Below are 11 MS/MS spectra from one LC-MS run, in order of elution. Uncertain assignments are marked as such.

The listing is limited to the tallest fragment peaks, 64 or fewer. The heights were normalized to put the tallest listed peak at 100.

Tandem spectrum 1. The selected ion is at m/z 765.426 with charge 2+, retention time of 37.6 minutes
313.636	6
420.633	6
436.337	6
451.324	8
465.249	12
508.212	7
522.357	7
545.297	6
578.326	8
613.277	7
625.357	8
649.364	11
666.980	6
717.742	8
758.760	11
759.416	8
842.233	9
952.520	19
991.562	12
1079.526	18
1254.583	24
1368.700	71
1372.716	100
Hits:
* [TMTpro]-C[Carbamidomethyl]IAC[Carbamidomethyl]QAAK[TMTpro]	moderate, 80%
* other	very weak, 20%
Matched peaks:
313.636	6	?
420.633	6	?
436.337	6	?
451.324	8	y1
465.249	12	b1
508.212	7	?
522.357	7	y2
545.297	6	?
578.326	8	b2
613.277	7	?
625.357	8	?
649.364	11	b3
666.980	6	?
717.742	8	?
758.760	11	?
759.416	8	?
842.233	9	?
952.520	19	y6
991.562	12	?
1079.526	18	b7
1254.583	24	?
1368.700	71	?
1372.716	100	?

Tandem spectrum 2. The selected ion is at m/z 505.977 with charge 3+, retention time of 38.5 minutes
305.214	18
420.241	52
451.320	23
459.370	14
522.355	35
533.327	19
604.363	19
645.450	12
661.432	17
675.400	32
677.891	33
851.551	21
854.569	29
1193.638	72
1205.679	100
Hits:
* [TMTpro]-DIAAYRAK[TMTpro]	strong, 95%
Calculated mass: 1514.9066 Da; Order not fixed by the main ion series: Y5-R6
Matched peaks:
305.214	18	cleaved tag
420.241	52	b1
451.320	23	y1
459.370	14	?
522.355	35	y2
533.327	19	b2
604.363	19	b3
645.450	12	?
661.432	17	y3-NH3
675.400	32	b4
677.891	33	?
851.551	21	?
854.569	29	?
1193.638	72	?
1205.679	100	?

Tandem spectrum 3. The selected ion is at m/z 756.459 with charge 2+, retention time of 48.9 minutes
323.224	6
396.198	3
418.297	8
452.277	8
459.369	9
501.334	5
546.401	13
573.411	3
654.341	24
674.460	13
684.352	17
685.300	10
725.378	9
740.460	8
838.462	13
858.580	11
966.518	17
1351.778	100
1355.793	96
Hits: unknown

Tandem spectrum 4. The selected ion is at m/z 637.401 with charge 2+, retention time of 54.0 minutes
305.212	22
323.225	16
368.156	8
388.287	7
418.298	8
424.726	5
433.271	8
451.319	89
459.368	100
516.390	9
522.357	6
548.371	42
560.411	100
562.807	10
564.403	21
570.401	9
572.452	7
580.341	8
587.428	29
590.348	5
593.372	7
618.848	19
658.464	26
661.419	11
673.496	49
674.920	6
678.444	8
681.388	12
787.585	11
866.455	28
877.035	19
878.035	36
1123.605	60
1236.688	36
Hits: no peptide assigned

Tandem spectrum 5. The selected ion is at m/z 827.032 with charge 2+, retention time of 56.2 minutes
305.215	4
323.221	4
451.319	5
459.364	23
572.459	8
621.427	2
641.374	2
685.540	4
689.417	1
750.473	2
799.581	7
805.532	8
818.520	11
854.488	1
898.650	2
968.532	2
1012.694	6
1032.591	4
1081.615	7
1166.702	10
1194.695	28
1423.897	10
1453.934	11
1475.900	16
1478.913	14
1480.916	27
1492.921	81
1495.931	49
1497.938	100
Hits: unassigned

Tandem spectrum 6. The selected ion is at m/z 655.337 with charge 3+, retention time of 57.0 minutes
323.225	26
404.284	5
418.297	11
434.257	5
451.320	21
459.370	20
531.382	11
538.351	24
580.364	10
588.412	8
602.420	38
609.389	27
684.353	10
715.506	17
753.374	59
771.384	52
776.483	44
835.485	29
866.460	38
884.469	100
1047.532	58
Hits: unidentified

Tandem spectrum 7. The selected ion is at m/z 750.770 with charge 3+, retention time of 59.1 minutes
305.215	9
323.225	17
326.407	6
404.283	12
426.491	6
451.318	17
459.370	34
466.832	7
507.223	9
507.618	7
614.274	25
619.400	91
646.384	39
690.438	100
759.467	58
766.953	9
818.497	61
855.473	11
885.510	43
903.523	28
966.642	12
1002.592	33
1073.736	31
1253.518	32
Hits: unassigned

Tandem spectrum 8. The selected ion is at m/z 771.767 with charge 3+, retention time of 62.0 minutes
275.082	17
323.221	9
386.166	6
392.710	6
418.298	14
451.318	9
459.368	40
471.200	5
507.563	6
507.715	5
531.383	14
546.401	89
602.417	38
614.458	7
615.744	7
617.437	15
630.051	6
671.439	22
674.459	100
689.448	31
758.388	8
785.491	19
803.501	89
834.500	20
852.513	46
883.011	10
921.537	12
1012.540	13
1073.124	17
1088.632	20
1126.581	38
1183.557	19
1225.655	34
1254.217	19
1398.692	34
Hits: none found

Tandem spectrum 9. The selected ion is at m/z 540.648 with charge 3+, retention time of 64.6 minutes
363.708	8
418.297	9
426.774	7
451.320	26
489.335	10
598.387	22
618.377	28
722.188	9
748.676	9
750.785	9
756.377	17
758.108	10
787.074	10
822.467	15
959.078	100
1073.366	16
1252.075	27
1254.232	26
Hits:
* [TMTpro]-LAEFGAEFK[TMTpro]	strong, 95%
Calculated mass: 1618.9216 Da; Source protein: Bis(monoacylglycero)phosphate synthase CLN5 (CLN5, O75503); Position in protein: 242-250; Protein's organism: Homo sapiens; Order not fixed by the main ion series: F4-G5, A6-E7
Matched peaks:
363.708	8	?
418.297	9	b1
426.774	7	?
451.320	26	y1
489.335	10	b2
598.387	22	y2
618.377	28	b3
722.188	9	?
748.676	9	?
750.785	9	?
756.377	17	?
758.108	10	?
787.074	10	?
822.467	15	b5
959.078	100	?
1073.366	16	?
1252.075	27	?
1254.232	26	?

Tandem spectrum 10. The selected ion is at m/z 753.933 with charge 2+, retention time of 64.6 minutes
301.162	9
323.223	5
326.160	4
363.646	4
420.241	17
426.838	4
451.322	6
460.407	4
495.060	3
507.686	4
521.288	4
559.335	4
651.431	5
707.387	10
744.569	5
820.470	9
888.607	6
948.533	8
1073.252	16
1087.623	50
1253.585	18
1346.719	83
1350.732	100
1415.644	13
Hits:
* [TMTpro]-DTSVLQWRVV	strong, 85%
* other	very weak, 15%
Calculated mass: 1505.8527 Da; Source protein: Echinoderm microtubule-associated protein-like 2 (EML2, O95834); Position in protein: 640-649; Protein's organism: Homo sapiens; Order not fixed by the main ion series: S3-V4, W7-V10
Matched peaks:
301.162	9	?
323.223	5	?
326.160	4	?
363.646	4	?
420.241	17	b1
426.838	4	?
451.322	6	?
460.407	4	?
495.060	3	?
507.686	4	?
521.288	4	b2
559.335	4	y4
651.431	5	?
707.387	10	b4
744.569	5	?
820.470	9	b5
888.607	6	?
948.533	8	b6
1073.252	16	?
1087.623	50	y9
1253.585	18	?
1346.719	83	?
1350.732	100	?
1415.644	13	?

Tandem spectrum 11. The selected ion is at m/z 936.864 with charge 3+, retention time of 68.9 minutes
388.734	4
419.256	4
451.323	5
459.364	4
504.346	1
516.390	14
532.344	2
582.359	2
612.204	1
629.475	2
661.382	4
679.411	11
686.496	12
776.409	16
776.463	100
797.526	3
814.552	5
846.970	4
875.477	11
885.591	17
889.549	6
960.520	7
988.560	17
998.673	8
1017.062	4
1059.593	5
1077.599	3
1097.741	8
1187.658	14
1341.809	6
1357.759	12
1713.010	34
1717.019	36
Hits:
* [TMTpro]-SRIFPGDTILETGEVIPPMK[TMTpro]	strong, 90%
Calculated mass: 2807.5752 Da; Source protein: NADH dehydrogenase [ubiquinone] 1 beta subcomplex subunit 6 (NDUFB6, O95139); Position in protein: 102-121; Protein's organism: Homo sapiens; Order not fixed by the main ion series: S1-D7, T8-V15
Matched peaks:
388.734	4	y4++
419.256	4	?
451.323	5	y1
459.364	4	?
504.346	1	?
516.390	14	?
532.344	2	?
582.359	2	y2
612.204	1	?
629.475	2	?
661.382	4	?
679.411	11	y3
686.496	12	?
776.409	16	?
776.463	100	y4
797.526	3	?
814.552	5	?
846.970	4	?
875.477	11	?
885.591	17	?
889.549	6	y5
960.520	7	b15++
988.560	17	?
998.673	8	?
1017.062	4	b16++
1059.593	5	b7-H2O
1077.599	3	b7
1097.741	8	?
1187.658	14	?
1341.809	6	?
1357.759	12	?
1713.010	34	?
1717.019	36	?

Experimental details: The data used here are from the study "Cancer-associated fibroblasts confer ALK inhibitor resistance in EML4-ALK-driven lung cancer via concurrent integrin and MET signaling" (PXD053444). The biological source of the sample is Homo sapiens. The sample: run type: fraction series; extract: whole proteome (no phospho-enrichment); tmt channels: vehicle (DMSO) or ALK inhibitor (AL1), monoculture or coculture with fibroblasts, 4 replicates each; fraction: 18. Protease: trypsin. Instrument: Q Exactive.